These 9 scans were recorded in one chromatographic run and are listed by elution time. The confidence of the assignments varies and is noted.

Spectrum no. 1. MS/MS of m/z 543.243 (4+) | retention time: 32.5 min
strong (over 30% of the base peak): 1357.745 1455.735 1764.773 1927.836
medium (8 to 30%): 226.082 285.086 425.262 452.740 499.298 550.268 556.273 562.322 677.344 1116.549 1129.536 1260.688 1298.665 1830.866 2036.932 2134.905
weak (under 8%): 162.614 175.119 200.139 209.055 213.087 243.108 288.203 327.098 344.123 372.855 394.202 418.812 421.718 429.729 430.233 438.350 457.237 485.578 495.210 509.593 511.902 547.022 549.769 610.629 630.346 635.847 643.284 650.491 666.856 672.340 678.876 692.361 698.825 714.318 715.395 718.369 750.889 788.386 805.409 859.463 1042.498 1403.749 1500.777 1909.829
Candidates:
#1 NQYGSSHS[+79.9663]LPDVQDHHIR (strong)
Chemical formula: C88H133N30O33P | Share of listed intensity explained: 40% | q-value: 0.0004 | Neutral mass: 2168.943 Da
Explained peaks:
y1	175.119
b2-NH3	226.082
b2	243.108
y2	288.203
y9^3	372.855
y6-H2O^2	394.202
y3	425.262
y7^2	452.740
y12^3	511.902
y9-H2O^2	549.769
y9-NH3^2	550.268
y4	562.322
y16^3	643.284
y5	677.344
y11^2	698.825
y12-H3PO4^2	718.369
y6-NH3	788.386
y6	805.409
y9	1116.549
y11-H3PO4	1298.665
y15	1764.773
y16-H2O	1909.829
y16	1927.836

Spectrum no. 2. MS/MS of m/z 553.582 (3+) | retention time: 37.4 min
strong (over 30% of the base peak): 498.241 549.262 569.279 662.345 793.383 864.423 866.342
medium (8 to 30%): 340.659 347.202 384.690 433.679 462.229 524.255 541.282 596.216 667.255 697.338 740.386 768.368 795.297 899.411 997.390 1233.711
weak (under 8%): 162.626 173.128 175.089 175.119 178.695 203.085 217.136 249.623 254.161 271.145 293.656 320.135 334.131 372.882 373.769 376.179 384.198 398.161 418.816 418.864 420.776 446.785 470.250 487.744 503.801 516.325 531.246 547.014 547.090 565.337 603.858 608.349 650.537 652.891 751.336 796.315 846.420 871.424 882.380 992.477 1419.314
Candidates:
#1 RTGS[+79.9663]NAQAMLSDTAR (moderate)
#2 RT[+79.9663]GSNAQAMLSDTAR (very weak)
The peaks do not settle the modification site.
Neutral mass: 1657.724 Da
Explained peaks (top candidate):
internal AM-CO	175.089
y1	175.119
internal AM	203.085
b5-H3PO4^2	249.623
b6^2	334.131
y3	347.202
b4-H3PO4	384.198
b8-H3PO4^2	384.690
b7^2	398.161
b8^2	433.679
y4	462.229
y9-H2O^2	487.744
b5-H3PO4	498.241
y5-H2O	531.246
y5	549.262
b6-H3PO4	569.279
b5	596.216
y6	662.345
b6	667.255
b7-H3PO4	697.338
b8-H3PO4	768.368
y7	793.383
y8-H2O	846.420
y8	864.423
b8	866.342
b9-H3PO4	899.411
y9	992.477
b9	997.390

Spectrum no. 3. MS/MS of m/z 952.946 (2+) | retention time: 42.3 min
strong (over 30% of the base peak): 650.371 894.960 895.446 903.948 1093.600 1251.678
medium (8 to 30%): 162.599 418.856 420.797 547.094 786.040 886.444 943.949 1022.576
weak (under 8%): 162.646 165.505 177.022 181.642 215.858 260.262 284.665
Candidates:
#1 QAST[+79.9663]DAGTAGTLTPQHIR (very weak)
#2 QAS[+79.9663]TDAGTAGTLTPQHIR (very weak)
The peaks do not settle the modification site.
Neutral mass: 1903.877 Da
Explained peaks (top candidate):
y5	650.371
prec-H3PO4^2	903.948
prec-H2O^2	943.949
y9	1022.576
y10	1093.600
y12	1251.678

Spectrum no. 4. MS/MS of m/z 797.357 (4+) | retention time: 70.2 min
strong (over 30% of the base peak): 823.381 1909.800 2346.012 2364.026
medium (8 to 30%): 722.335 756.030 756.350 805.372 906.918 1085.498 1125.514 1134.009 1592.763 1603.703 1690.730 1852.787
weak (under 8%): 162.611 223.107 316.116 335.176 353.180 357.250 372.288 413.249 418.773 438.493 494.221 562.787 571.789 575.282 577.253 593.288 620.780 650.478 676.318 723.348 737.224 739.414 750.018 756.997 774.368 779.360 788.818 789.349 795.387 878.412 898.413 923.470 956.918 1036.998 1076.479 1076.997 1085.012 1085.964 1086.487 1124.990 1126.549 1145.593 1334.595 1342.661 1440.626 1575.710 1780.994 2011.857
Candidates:
#1 KYSDVETPPSATGYSYAEDSDSGVRS[+79.9663]PLK (moderate)
#2 KYSDVETPPSATGYSYAEDSDS[+79.9663]GVRSPLK (very weak)
The peaks do not settle the modification site.
Neutral mass: 3185.399 Da
Explained peaks (top candidate):
internal AED	316.116
internal PPSA	353.180
y3	357.250
y8-H3PO4^2	413.249
b4	494.221
y11-H3PO4^2	571.789
b5-H2O	575.282
b5	593.288
y11^2	620.780
b6	722.335
a7	795.387
b7-H2O	805.372
b7	823.381
y16-H3PO4^2	878.412
y25^3	898.413
y17-H3PO4^2	906.918
y8	923.470
y20-H2O^2	1076.479
y21-H3PO4^2	1085.012
y21-H2O^2	1124.990
y10	1125.514
y21^2	1134.009
y13-H3PO4	1342.661
y13	1440.626
y15-H3PO4	1592.763
y14	1603.703
y15	1690.730
y18	2011.857
y22-H2O	2346.012
y22	2364.026

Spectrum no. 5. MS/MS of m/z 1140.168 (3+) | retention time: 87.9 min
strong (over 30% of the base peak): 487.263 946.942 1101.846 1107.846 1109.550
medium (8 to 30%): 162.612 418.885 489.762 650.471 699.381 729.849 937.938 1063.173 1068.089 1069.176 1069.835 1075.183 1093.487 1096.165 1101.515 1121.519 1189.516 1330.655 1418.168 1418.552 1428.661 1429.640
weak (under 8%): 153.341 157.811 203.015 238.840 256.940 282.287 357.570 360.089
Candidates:
#1 RVTINDAAHMPHDYSTT[+79.9663]PGGTLFSTT[+79.9663]PGGTR (very weak)
#2 RVTINDAAHMPHDYSTT[+79.9663]PGGTLFS[+79.9663]TTPGGTR (very weak)
#3 RVTINDAAHMPHDYSTT[+79.9663]PGGT[+79.9663]LFSTTPGGTR (very weak)
#4 RVTINDAAHMPHDYSTT[+79.9663]PGGTLFST[+79.9663]TPGGTR (very weak)
The peaks do not settle the modification site.
Neutral mass: 3417.482 Da
Explained peaks (top candidate):
y5	487.263
b9^2	489.762
b6	699.381
b13^2	729.849
b17-H3PO4^2	946.942
b10	1109.550
y14	1428.661

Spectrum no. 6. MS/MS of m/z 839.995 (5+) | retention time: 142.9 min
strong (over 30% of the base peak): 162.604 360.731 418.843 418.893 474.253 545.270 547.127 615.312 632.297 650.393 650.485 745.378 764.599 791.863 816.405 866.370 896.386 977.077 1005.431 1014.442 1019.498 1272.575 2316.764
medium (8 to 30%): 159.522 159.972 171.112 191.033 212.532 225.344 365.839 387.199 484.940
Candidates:
#1 AVSEQHSEATGGDS[+79.9663]PKDESKPPYSYAQLIVQAISSAPDR (very weak)
#2 AVSEQHS[+79.9663]EATGGDSPKDESKPPYSYAQLIVQAISSAPDR (very weak)
#3 AVSEQHSEATGGDSPKDESKPPY[+79.9663]SYAQLIVQAISSAPDR (very weak)
#4 AVSEQHSEATGGDSPKDESKPPYSY[+79.9663]AQLIVQAISSAPDR (very weak)
The peaks do not settle the modification site.
Neutral mass: 4194.939 Da
Explained peaks (top candidate):
b2	171.112
y3	387.199
y5	545.270
y6	632.297
y7	745.378
y8	816.405

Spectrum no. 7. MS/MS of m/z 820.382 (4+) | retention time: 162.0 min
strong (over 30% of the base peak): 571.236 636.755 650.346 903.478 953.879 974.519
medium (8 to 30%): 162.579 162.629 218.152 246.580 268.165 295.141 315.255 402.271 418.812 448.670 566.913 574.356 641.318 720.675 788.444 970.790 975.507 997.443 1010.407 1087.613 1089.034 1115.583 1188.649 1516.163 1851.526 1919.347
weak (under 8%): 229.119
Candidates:
#1 HSHM[+15.9949]SSSGSINMLES[+79.9663]PQLATLADDVTAALAK (moderate)
#2 HSHMSSSGSINM[+15.9949]LES[+79.9663]PQLATLADDVTAALAK (very weak)
The peaks do not settle the modification site.
Neutral mass: 3277.499 Da
Explained peaks (top candidate):
y2	218.152
y4	402.271
b9-H2O^2	448.670
b11^2	571.236
y6	574.356
b12^2	636.755
y8	788.444
y9	903.478
b17^2	953.879
y10	974.519
b18^2	1010.407
y11	1087.613
y12	1188.649

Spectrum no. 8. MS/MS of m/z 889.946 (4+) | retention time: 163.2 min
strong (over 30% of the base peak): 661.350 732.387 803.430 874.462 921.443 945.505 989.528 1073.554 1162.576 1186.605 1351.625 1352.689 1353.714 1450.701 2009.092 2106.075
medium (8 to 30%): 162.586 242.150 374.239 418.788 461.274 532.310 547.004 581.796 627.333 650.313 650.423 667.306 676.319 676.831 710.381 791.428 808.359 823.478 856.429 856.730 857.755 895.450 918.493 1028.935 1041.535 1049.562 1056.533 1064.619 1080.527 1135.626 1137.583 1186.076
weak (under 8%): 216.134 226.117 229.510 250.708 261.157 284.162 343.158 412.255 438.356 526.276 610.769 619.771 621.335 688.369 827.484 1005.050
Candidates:
#1 ILS[+79.9663]DVTHSTIFGVPVS[+79.9663]KSTQLLQAAAAEASLNK (very weak)
#2 ILS[+79.9663]DVTHSTIFGVPVSKS[+79.9663]TQLLQAAAAEASLNK (very weak)
#3 ILSDVTHS[+79.9663]TIFGVPVS[+79.9663]KSTQLLQAAAAEASLNK (very weak)
#4 ILSDVTHS[+79.9663]TIFGVPVSKS[+79.9663]TQLLQAAAAEASLNK (very weak)
The peaks do not settle the modification site.
Neutral mass: 3555.755 Da
Explained peaks (top candidate):
internal KS	216.134
internal QL	242.150
y2	261.157
y3	374.239
y4	461.274
y5	532.310
b12-H3PO4^2	627.333
y6	661.350
b12-H2O^2	667.306
b12^2	676.319
y7	732.387
y8	803.430
y9	874.462
y10	945.505
y20-H3PO4^2	1005.050
b10-H3PO4	1049.562
y11-NH3	1056.533
y11	1073.554
b20-H3PO4^2	1080.527
b21^2	1186.076
b12	1351.625
b13	1450.701
y20-H3PO4	2009.092

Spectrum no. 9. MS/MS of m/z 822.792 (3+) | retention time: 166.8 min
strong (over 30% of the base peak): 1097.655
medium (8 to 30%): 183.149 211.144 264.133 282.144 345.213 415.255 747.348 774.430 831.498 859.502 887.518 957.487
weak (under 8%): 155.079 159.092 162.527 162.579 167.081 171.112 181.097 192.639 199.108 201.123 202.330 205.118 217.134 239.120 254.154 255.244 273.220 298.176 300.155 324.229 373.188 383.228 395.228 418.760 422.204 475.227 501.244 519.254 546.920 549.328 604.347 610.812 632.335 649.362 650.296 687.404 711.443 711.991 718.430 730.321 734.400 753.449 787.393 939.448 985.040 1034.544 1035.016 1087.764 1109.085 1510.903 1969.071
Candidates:
#1 QLQS[+79.9663]PLPLPTTLPLLSASIAPTK (strong)
Chemical formula: C110H189N26O35P | Share of listed intensity explained: 62% | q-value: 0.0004 | Neutral mass: 2465.354 Da
Explained peaks:
internal PT-CO	171.112
internal PT-H2O	181.097
internal PL-CO	183.149
internal PT	199.108
internal LS	201.123
internal PL	211.144
internal PTT-H2O	282.144
internal PTT	300.155
internal LPL	324.229
y3	345.213
internal IAPT	383.228
y11^2	549.328
b6-H3PO4	649.362
y7	687.404
b6-NH3	730.321
b6	747.348
y8	774.430
b8-H3PO4	859.502
y9	887.518
b8	957.487
y11	1097.655

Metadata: The sample comes from Carassius carassius. Conditions of this sample: material: brain; extract: phosphopeptides (TiO2 enrichment). Proteins were proteolysed with trypsin. Instrument = Q Exactive.